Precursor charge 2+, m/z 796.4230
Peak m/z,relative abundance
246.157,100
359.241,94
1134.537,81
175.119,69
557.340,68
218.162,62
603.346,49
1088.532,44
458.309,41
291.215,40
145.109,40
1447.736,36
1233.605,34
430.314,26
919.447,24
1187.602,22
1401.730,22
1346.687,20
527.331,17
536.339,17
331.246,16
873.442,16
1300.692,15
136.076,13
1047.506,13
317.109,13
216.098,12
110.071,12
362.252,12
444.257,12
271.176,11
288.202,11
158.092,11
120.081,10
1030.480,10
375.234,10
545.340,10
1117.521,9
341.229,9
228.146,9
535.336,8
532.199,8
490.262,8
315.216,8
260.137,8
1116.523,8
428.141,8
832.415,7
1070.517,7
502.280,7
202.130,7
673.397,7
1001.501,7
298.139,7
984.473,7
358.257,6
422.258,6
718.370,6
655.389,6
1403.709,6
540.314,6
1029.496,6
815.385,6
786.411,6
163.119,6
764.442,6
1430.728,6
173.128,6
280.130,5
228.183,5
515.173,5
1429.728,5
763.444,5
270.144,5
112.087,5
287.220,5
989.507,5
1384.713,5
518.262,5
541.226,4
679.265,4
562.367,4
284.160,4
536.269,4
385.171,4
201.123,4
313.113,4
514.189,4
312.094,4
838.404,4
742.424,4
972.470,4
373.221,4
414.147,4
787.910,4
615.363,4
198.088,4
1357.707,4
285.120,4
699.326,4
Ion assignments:
y1+ 175.119
y2+ 288.202
y3+ 375.234
y4+ 490.262
y5+ 603.346
y6+ 718.370
y7+ 832.415
y8+ 919.447
y9+ 1047.506
y10+ 1134.537
y11+ 1233.605
y12+ 1346.687
b1+ 246.157
b2+ 359.241
b3+ 458.309
b4+ 545.340
b5+ 673.397
b8+ 989.507
y1-NH3+ 158.092
y2-NH3+ 271.176
y7-NH3+ 815.385
y9-H2O+ 1029.496
y9-NH3+ 1030.480
y10-H2O+ 1116.523
y10-NH3+ 1117.521
b2-H2O+ 341.229
b4-H2O+ 527.331
b5-H2O+ 655.389
b6-H2O+ 742.424
b8-NH3+ 972.470
a1+ 218.162
a2+ 331.246
a3+ 430.314
parent-NH3++ 787.910
internal-SL-CO 173.128
internal-SQ-H2O 198.088
internal-SL 201.123
internal-SQ 216.098
internal-SND 317.109
immonium R-NH3 112.087
tag ion 145.109
Possible identities:
1. (+144.10)-TLVSQSNDLS(+27.99)SLR, 0.85
2. (+144.10)-TLVSQSNDLSS(+27.99)LR, 0.05
Modified residues: an iTRAQ 4-plex tag on the N-terminus and formylation on S10 | Precursor error: -1.3 ppm | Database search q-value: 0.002 | From protein: Sperm acrosome-associated protein 9 (Spaca9, Q7TPM5) | Position in protein: 102-114 | Organism: Mus musculus | Residues whose order the peaks leave open: none

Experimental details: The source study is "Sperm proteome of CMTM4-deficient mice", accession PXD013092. Sample origin: Mus musculus. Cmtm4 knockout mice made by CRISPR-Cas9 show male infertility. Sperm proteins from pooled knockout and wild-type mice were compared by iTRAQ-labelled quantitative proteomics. Recorded for this sample: material: sperm; itraq mix: Cmtm4 knockout and wild type. The proteins were cleaved with trypsin. Data were collected on Q Exactive.